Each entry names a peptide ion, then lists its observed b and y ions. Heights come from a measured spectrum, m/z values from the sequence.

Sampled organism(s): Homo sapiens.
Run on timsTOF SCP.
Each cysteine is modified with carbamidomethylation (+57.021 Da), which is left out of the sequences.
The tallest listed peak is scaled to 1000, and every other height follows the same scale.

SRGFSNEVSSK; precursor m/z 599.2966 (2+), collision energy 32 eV
m=321.177;h=571 = y3
m=420.245;h=867 = y4
m=448.230;h=1000 = b4
m=535.262;h=571 = b5
m=649.305;h=505 = b6
m=663.331;h=486 = y6
m=750.363;h=467 = y7
m=778.348;h=848 = b7

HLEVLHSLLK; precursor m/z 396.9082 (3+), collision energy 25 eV
m=251.150;h=406 = b2
m=373.281;h=412 = y3
m=380.193;h=353 = b3
m=479.261;h=508 = b4
m=592.345;h=1000 = b5
m=597.372;h=134 = y5

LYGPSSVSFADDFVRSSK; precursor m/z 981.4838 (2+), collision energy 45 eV
m=576.346;h=727 = y5
m=605.293;h=667 = b6
m=704.361;h=1000 = b7
m=791.393;h=909 = b8
m=838.442;h=616 = y7
m=1171.574;h=818 = y10
m=1239.553;h=485 = b12

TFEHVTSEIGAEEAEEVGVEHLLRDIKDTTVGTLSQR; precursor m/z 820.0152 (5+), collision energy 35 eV
m=390.210;h=673 = y3
m=466.211;h=880 = b8²⁺
m=503.294;h=747 = y4
m=515.225;h=493 = b4
m=551.264;h=600 = b10²⁺
m=586.783;h=800 = b11²⁺
m=614.293;h=533 = b5
m=651.304;h=914 = b12²⁺
m=661.363;h=167 = y6
m=715.341;h=467 = b6
m=715.825;h=500 = b13²⁺
m=751.344;h=1000 = b14²⁺
m=760.431;h=433 = y7
m=880.386;h=700 = b16²⁺
m=931.416;h=380 = b8
m=962.527;h=280 = y9
m=1101.521;h=633 = b10
m=1172.558;h=60 = b11
m=1301.601;h=340 = b12

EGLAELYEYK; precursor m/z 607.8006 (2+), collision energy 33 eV
m=300.155;h=247 = b3
m=310.176;h=522 = y2
m=371.193;h=271 = b4
m=439.219;h=333 = y3
m=500.235;h=201 = b5
m=602.282;h=1000 = y4
m=715.366;h=385 = y5
m=844.409;h=824 = y6
m=915.446;h=276 = y7
m=1028.530;h=20 = y8
m=1085.551;h=129 = y9

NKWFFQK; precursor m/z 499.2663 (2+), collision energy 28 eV
m=243.145;h=489 = b2
m=275.171;h=505 = y2
m=422.240;h=505 = y3
m=429.224;h=446 = b3
m=569.308;h=1000 = y4
m=576.293;h=564 = b4
m=723.361;h=253 = b5
m=755.388;h=521 = y5
m=851.420;h=462 = b6
m=883.482;h=253 = y6

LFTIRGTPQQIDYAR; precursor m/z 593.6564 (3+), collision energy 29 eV
m=246.156;h=205 = y2
m=261.160;h=503 = b2
m=362.207;h=235 = b3
m=409.219;h=377 = y3
m=443.761;h=238 = b8²⁺
m=495.754;h=404 = y8²⁺
m=507.790;h=219 = b9²⁺
m=524.246;h=489 = y4
m=571.819;h=298 = b10²⁺
m=631.393;h=276 = b5
m=637.330;h=596 = y5
m=652.839;h=350 = y11²⁺
m=688.414;h=188 = b6
m=709.381;h=257 = y12²⁺
m=759.905;h=1000 = y13²⁺
m=765.389;h=574 = y6
m=767.407;h=142 = b13²⁺
m=789.462;h=489 = b7
m=833.439;h=238 = y14²⁺
m=893.448;h=306 = y7
m=990.500;h=167 = y8
m=1014.573;h=197 = b9
m=1142.632;h=107 = b10

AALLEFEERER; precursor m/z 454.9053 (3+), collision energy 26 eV
m=256.166;h=355 = b3
m=295.156;h=592 = y4²⁺
m=359.678;h=387 = y5²⁺
m=369.250;h=331 = b4
m=433.212;h=366 = y6²⁺
m=460.263;h=422 = y3
m=497.733;h=1000 = y7²⁺
m=554.275;h=805 = y8²⁺
m=589.305;h=425 = y4
m=610.817;h=547 = y9²⁺
m=645.361;h=188 = b6
m=646.336;h=436 = y10²⁺
m=865.416;h=342 = y6
m=994.459;h=160 = y7

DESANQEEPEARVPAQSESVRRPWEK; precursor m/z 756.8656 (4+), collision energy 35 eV
m=245.077;h=500 = b2
m=332.109;h=47 = b3
m=403.146;h=316 = b4
m=517.189;h=278 = b5
m=529.299;h=316 = y8²⁺
m=645.247;h=231 = b6
m=774.290;h=392 = b7
m=785.410;h=552 = y13²⁺
m=1077.483;h=1000 = b20²⁺
m=1455.635;h=311 = b13

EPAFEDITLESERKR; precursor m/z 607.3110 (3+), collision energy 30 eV
m=298.140;h=689 = b3
m=303.214;h=647 = y2
m=459.315;h=302 = y3
m=623.841;h=1000 = y10²⁺
m=688.362;h=840 = y11²⁺
m=797.415;h=857 = y13²⁺

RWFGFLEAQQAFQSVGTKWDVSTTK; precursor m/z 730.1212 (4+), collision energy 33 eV
m=404.219;h=994 = b6²⁺
m=436.240;h=256 = y4
m=468.740;h=732 = b7²⁺
m=490.256;h=634 = b3
m=504.259;h=1000 = b8²⁺
m=535.309;h=542 = y5
m=547.278;h=469 = b4
m=568.288;h=890 = b9²⁺
m=632.317;h=829 = b10²⁺
m=654.843;h=701 = y12²⁺
m=667.836;h=829 = b11²⁺
m=694.346;h=726 = b5
m=792.407;h=561 = y14²⁺
m=807.430;h=646 = b6
m=827.925;h=518 = y15²⁺
m=891.955;h=646 = y16²⁺
m=936.473;h=482 = b7
m=955.984;h=634 = y17²⁺
m=977.484;h=128 = b17²⁺
m=1007.510;h=488 = b8
m=1122.579;h=299 = y10
m=1135.568;h=201 = b9

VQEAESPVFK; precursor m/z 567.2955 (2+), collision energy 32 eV
m=228.134;h=1000 = b2
m=294.181;h=897 = y2
m=490.302;h=402 = y4
m=577.334;h=829 = y5
m=706.377;h=667 = y6
m=777.414;h=607 = y7
m=906.457;h=162 = y8
m=1034.515;h=410 = y9

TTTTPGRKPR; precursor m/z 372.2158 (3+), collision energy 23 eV
m=355.725;h=170 = y6²⁺
m=406.248;h=348 = y7²⁺
m=456.772;h=1000 = y8²⁺
m=507.296;h=374 = y9²⁺
m=559.272;h=120 = b6

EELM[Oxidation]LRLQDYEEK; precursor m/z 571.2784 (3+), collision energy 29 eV
m=276.155;h=510 = y2
m=462.719;h=614 = y7²⁺
m=540.770;h=896 = y8²⁺
m=597.312;h=667 = y9²⁺
m=670.829;h=1000 = y10²⁺
m=683.288;h=320 = y5
m=727.371;h=693 = y11²⁺
m=791.893;h=745 = y12²⁺
m=924.431;h=216 = y7